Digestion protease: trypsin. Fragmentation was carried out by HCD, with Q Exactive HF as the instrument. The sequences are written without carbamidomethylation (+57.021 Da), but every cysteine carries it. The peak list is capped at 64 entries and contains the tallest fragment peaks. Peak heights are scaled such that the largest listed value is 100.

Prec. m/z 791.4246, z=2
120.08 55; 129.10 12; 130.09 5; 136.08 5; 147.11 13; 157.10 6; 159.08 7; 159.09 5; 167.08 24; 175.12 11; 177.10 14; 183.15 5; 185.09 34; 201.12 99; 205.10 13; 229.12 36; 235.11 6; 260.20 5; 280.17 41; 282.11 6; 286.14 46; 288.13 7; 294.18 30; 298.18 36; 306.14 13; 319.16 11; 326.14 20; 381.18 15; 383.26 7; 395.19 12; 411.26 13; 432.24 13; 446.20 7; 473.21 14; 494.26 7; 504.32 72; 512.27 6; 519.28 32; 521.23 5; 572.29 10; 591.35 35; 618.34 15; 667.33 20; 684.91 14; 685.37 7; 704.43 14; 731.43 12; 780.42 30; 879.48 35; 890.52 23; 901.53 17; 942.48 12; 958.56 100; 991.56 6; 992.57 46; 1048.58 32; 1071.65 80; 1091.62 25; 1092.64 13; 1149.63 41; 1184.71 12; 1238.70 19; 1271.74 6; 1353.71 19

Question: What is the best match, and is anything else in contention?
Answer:
#1 DIGFTGTWLSPIFK (confidence 0.90)

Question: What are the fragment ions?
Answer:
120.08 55 imm(F); 129.10 12 y1-H2O; 130.09 5 y1-NH3; 136.08 5 n/a; 147.11 13 y1; 157.10 6 n/a; 159.08 7 n/a; 159.09 5 imm(W); 167.08 24 n/a; 175.12 11 n/a; 177.10 14 n/a; 183.15 5 n/a; 185.09 34 n/a; 201.12 99 a2; 205.10 13 n/a; 229.12 36 b2; 235.11 6 n/a; 260.20 5 n/a; 280.17 41 internal LSP-H2O; 282.11 6 n/a; 286.14 46 b3; 288.13 7 internal GFT-H2O; 294.18 30 y2; 298.18 36 internal LSP; 306.14 13 internal GFT; 319.16 11 n/a; 326.14 20 n/a; 381.18 15 n/a; 383.26 7 n/a; 395.19 12 n/a; 411.26 13 internal LSPI; 432.24 13 n/a; 446.20 7 internal TGTW; 473.21 14 n/a; 494.26 7 n/a; 504.32 72 y4; 512.27 6 n/a; 519.28 32 n/a; 521.23 5 n/a; 572.29 10 n/a; 591.35 35 y5; 618.34 15 n/a; 667.33 20 n/a; 684.91 14 n/a; 685.37 7 n/a; 704.43 14 y6; 731.43 12 n/a; 780.42 30 n/a; 879.48 35 n/a; 890.52 23 y7; 901.53 17 n/a; 942.48 12 n/a; 958.56 100 n/a; 991.56 6 y8; 992.57 46 n/a; 1048.58 32 y9; 1071.65 80 n/a; 1091.62 25 n/a; 1092.64 13 n/a; 1149.63 41 y10; 1184.71 12 n/a; 1238.70 19 n/a; 1271.74 6 n/a; 1353.71 19 n/a
Likely co-fragmented peptide: VDPSIIGGLIVSIGDK/2 at m/z 791.96, with y3 319.16, y4 432.24, b5 512.27, y5 519.28, y6 618.34, y7 731.43, y9 901.53, y10 958.56, y11 1071.65